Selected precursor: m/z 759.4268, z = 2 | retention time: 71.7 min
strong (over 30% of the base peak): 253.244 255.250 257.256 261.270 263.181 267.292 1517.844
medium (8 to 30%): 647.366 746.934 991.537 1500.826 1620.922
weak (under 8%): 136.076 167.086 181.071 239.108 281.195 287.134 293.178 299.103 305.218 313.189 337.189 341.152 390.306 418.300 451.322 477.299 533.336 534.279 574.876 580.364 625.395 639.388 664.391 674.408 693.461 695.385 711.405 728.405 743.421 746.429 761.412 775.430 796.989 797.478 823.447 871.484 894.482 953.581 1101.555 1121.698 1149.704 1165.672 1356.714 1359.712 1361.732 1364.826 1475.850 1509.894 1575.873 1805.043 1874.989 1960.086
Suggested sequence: (+304.21)-INDQYEK(+304.21) - tentative, 60%
Observed mass: 1516.839 Da
Fragment annotation:
451.32: y(1)
580.36: y(2)
743.42: y(3)
871.48: y(4)
418.30: b(1)
647.37: b(3)
775.43: b(4)
390.31: a(1)
1517.84: precursor
136.08: imm. Y
305.22: intact tag

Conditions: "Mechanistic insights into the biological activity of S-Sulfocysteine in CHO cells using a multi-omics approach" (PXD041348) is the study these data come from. Sample from Cricetulus griseus. Sample conditions: run type: fraction series; strain: CHO-K1 GS; material: cells; extract: tryptic peptides, high pH reversed-phase fraction; fraction: fraction 2. Enzyme used for proteolysis: trypsin. These spectra were measured on timsTOF Pro.